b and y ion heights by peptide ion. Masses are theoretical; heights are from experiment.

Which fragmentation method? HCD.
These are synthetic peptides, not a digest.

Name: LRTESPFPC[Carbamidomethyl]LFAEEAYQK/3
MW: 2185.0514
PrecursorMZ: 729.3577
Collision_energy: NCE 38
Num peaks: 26
147.113 15 y(1)+
270.192 4 b(2)+
275.171 16 y(2)+
294.161 1 b(5)++
342.687 19 b(6)++
371.240 2 b(3)+
416.222 3 b(7)++
438.235 23 y(3)+
464.748 3 b(8)++
500.283 15 b(4)+
509.272 21 y(4)+
587.315 64 b(5)+
601.305 1 b(10)++
638.314 14 y(5)+
678.319 3 y(11)++
684.367 5 b(6)+
767.357 14 y(6)+
831.436 100 b(7)+
838.394 27 y(7)+
839.401 10 b(14)++
985.463 23 y(8)+
1088.519 13 b(9)+
1098.547 9 y(9)+
1201.603 4 b(10)+
1258.577 5 y(10)+
1355.630 4 y(11)+

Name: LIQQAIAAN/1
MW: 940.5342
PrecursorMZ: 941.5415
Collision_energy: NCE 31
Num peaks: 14
133.061 3 y(1)+
204.098 5 y(2)+
227.175 10 b(2)+
275.135 4 y(3)+
355.234 31 b(3)+
388.219 3 y(4)+
459.256 3 y(5)+
483.293 23 b(4)+
554.330 100 b(5)+
587.315 2 y(6)+
667.414 18 b(6)+
715.373 3 y(7)+
738.451 12 b(7)+
809.488 7 b(8)+

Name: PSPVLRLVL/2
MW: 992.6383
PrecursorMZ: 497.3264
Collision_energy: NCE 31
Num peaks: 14
132.102 5 y(1)+
185.092 26 b(2)+
231.170 1 y(2)+
382.245 2 b(7)++
405.284 49 y(7)++
431.779 1 b(8)++
448.800 3 y(8)++
500.355 4 y(4)+
613.440 31 y(5)+
712.508 21 y(6)+
763.482 2 b(7)+
809.561 100 y(7)+
862.551 2 b(8)+
896.593 34 y(8)+

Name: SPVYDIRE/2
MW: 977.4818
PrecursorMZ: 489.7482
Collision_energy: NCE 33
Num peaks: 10
185.092 35 b(2)+
284.160 11 b(3)+
304.162 4 y(2)+
417.246 100 y(3)+
446.232 18 y(7)++
532.273 28 y(4)+
562.251 2 b(5)+
695.336 98 y(5)+
794.404 66 y(6)+
891.457 6 y(7)+

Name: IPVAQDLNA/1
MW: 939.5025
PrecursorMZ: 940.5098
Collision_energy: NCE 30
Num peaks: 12
204.098 6 y(2)+
211.144 28 b(2)+
310.213 24 b(3)+
317.182 5 y(3)+
381.250 28 b(4)+
509.308 34 b(5)+
560.267 10 y(5)+
624.335 100 b(6)+
631.305 12 y(6)+
737.419 27 b(7)+
827.426 30 y(8)+
851.462 19 b(8)+

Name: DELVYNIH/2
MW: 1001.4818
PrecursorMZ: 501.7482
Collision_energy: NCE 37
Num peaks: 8
156.077 97 y(1)+
245.077 100 b(2)+
269.161 29 y(2)+
358.161 12 b(3)+
383.204 15 y(3)+
546.267 32 y(4)+
645.336 12 y(5)+
758.420 3 y(6)+

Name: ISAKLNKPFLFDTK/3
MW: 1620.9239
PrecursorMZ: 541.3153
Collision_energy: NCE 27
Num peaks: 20
147.113 6 y(1)+
201.123 10 b(2)+
248.160 95 y(2)+
378.242 2 b(7)++
400.255 6 b(4)+
426.769 3 b(8)++
434.234 24 y(7)++
500.303 3 b(9)++
510.256 6 y(4)+
513.340 7 b(5)+
556.845 3 b(10)++
611.845 9 y(10)++
623.340 6 y(5)+
627.382 4 b(6)+
675.893 13 y(11)++
687.893 100 b(12)++
711.411 22 y(12)++
754.927 47 y(13)++
770.408 7 y(6)+
867.461 18 y(7)+

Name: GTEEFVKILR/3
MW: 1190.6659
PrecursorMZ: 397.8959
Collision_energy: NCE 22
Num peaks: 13
159.076 16 b(2)+
175.119 2 y(1)+
265.195 4 y(4)++
288.203 4 y(2)+
314.729 2 y(5)++
388.263 11 y(6)++
401.287 8 y(3)+
452.784 19 y(7)++
517.306 100 y(8)++
529.382 7 y(4)+
567.830 2 y(9)++
628.450 2 y(5)+
775.519 2 y(6)+

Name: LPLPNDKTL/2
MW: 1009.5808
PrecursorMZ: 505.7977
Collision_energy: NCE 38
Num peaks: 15
132.102 9 y(1)+
211.144 100 b(2)+
233.150 13 y(2)+
324.228 6 b(3)+
344.187 22 y(6)++
361.245 13 y(3)+
400.729 2 y(7)++
449.256 2 y(8)++
476.271 10 y(4)+
590.314 11 y(5)+
650.351 2 b(6)+
687.367 94 y(6)+
778.446 2 b(7)+
800.451 12 y(7)+
897.504 5 y(8)+

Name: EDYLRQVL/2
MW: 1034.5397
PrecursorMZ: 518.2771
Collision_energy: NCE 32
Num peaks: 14
132.102 70 y(1)+
231.170 16 y(2)+
245.077 41 b(2)+
359.229 2 y(3)+
396.242 4 y(6)++
403.196 5 b(6)++
408.140 10 b(3)+
515.330 96 y(4)+
628.414 93 y(5)+
677.325 39 b(5)+
791.477 100 y(6)+
805.384 64 b(6)+
904.452 28 b(7)+
906.504 36 y(7)+

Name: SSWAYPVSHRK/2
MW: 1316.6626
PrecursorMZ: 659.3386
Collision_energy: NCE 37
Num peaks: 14
147.113 6 y(1)+
175.071 2 b(2)+
303.214 4 y(2)+
361.151 25 b(3)+
362.217 14 y(6)++
432.188 13 b(4)+
440.273 4 y(3)+
443.748 4 y(7)++
527.305 14 y(4)+
626.373 9 y(5)+
723.426 100 y(6)+
886.489 33 y(7)+
957.526 24 y(8)+
1143.606 2 y(9)+

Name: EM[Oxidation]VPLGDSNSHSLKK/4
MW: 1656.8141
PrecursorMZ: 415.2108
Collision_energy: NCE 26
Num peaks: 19
147.113 12 y(1)+
275.208 4 y(2)+
277.085 5 b(2)+
339.177 2 y(9)+++
376.154 25 b(3)+
388.292 1 y(3)+
407.233 3 y(7)++
428.230 1 y(12)+++
450.749 24 y(8)++
473.206 15 b(4)+
475.324 3 y(4)+
508.262 16 y(9)++
536.773 100 y(10)++
593.315 3 y(11)++
612.383 3 y(5)+
643.312 1 b(6)+
699.415 3 y(6)+
813.458 2 y(7)+
900.490 2 y(8)+

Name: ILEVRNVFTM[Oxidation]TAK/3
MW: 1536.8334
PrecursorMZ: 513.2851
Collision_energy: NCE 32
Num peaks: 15
147.113 13 y(1)+
218.150 7 y(2)+
227.175 16 b(2)+
319.198 6 y(3)+
356.218 2 b(3)+
363.219 1 b(6)++
466.233 3 y(4)+
567.281 9 y(5)+
591.819 30 y(10)++
656.340 100 y(11)++
712.882 82 y(12)++
714.349 8 y(6)+
725.430 4 b(6)+
824.499 3 b(7)+
927.460 2 y(8)+